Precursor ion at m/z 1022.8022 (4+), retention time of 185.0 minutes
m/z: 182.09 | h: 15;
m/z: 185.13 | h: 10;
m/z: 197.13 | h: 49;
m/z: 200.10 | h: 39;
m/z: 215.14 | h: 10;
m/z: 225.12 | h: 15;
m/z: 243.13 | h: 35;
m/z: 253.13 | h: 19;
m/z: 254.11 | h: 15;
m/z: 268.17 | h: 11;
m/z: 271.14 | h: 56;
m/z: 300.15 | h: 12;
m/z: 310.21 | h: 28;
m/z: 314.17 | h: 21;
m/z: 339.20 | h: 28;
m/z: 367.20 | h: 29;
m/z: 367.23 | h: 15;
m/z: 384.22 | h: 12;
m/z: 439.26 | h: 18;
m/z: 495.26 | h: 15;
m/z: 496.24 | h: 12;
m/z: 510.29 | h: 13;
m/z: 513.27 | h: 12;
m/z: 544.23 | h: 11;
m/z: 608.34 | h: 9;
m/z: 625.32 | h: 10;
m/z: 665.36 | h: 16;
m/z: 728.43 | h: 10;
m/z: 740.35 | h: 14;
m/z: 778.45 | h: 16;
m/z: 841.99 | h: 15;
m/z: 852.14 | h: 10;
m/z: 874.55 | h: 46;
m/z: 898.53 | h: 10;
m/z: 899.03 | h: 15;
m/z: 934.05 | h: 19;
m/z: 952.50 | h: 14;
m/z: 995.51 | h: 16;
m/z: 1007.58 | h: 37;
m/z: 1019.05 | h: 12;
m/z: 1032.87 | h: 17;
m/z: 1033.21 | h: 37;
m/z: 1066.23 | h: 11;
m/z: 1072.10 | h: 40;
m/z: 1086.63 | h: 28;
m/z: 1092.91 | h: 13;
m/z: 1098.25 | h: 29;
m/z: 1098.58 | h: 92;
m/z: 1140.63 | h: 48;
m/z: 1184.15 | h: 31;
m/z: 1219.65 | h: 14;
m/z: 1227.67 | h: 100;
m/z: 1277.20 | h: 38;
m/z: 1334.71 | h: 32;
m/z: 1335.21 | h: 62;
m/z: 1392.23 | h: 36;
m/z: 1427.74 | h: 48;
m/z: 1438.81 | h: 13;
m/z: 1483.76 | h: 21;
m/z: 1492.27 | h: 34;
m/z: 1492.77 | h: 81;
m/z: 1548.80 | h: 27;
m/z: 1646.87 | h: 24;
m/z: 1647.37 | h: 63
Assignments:
874.55,y8
1086.63,y10
728.43,y14++
841.99,y16++
898.53,y17++
934.05,y18++
1007.58,y19++
1072.10,y20++
1140.63,y21++
1184.15,y22++
1227.67,y23++
1277.20,y24++
1334.71,y25++
1392.23,y26++
1427.74,y27++
1492.27,y28++
1548.80,y29++
1032.87,y29+++
1646.87,y31++
1098.25,y31+++
200.10,b2
271.14,b3
384.22,b4
513.27,b5
1438.81,y14-NH3
1483.76,y28-NH3++
182.09,b2-H2O
253.13,b3-H2O
254.11,b3-NH3
367.20,b4-NH3
495.26,b5-H2O
496.24,b5-NH3
608.34,b6-H2O
665.36,b7-H2O
778.45,b8-H2O
1492.77,b29-H2O++
185.13,internal AL
197.13,internal PV
215.14,internal LE-CO
225.12,internal LE-H2O
243.13,internal LE
268.17,internal GLP
300.15,internal ELG
310.21,internal LPV
314.17,internal ALE
367.23,internal GLPV
439.26,internal PVLE
510.29,internal PVLEA
625.32,internal PVLEAD
899.03,y17++ iso1
1033.21,y29+++ iso1
1098.58,y31+++ iso1
1335.21,y25++ iso1
1647.37,y31++ iso1
Best match: QAALELGLPVLEADDVSSHEFALQVAAARPDVIVVAAFR, probability 0.99
Modifications: none
Mass error: +1.3 ppm
Share of listed intensity explained: 92%
Backbone bonds with an ion: 22 of 38
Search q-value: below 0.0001
From protein: Methionyl-tRNA formyltransferase (fmt, Q8KCG8)
Species: Chlorobaculum tepidum
Neutral mass: 4087.180 Da

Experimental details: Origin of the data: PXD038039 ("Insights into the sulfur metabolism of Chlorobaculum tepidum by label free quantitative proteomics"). The sample was sourced from Chlorobaculum tepidum TLS. The sample: material: whole cell lysate; time: 20 hours post incubation. Enzymatic digestion was performed using trypsin. Fragmented using HCD.